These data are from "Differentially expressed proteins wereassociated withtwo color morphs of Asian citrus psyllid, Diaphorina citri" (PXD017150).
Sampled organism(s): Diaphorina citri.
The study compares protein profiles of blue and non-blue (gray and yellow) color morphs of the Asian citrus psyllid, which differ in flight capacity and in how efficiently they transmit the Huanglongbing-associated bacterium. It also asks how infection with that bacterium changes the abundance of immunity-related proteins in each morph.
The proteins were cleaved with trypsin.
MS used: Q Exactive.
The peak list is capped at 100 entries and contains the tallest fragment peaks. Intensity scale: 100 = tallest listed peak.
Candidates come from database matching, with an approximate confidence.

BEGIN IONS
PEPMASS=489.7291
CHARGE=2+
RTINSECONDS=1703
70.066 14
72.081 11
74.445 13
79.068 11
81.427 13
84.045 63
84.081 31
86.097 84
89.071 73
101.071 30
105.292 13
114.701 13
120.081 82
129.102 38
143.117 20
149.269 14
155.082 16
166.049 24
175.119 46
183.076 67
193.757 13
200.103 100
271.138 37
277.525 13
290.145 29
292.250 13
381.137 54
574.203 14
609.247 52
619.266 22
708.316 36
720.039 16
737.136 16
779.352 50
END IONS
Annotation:
175.12 → y1 +R
381.14 → y3 +GC(+45.99)
609.25 → y5 +LD
708.32 → y6 +V
779.35 → y7 +A
200.10 → b2 +AQ
271.14 → b3 +A
183.08 → b2-NH3
72.08 → imm V
84.05 → imm Q-NH3
86.10 → imm L/I
101.07 → imm Q
Peptide: AQAVLDGC(+45.99)R
Reliability: high, 99%
PTMs: methylthio (MMTS) blocking on C8
Calculated monoisotopic mass: 977.4423 Da
Precursor mass error: +1.4 ppm
Explained intensity: 55%
Bonds covered: 5 of 8
From protein: alanine transaminase (LOC103513332, A0A3Q0J6M8)
Protein positions: 123-131
Taxon: Diaphorina citri
Observed mass: 977.444 Da
Residues whose order the peaks leave open: A1-Q2, L5-D6, G7-C8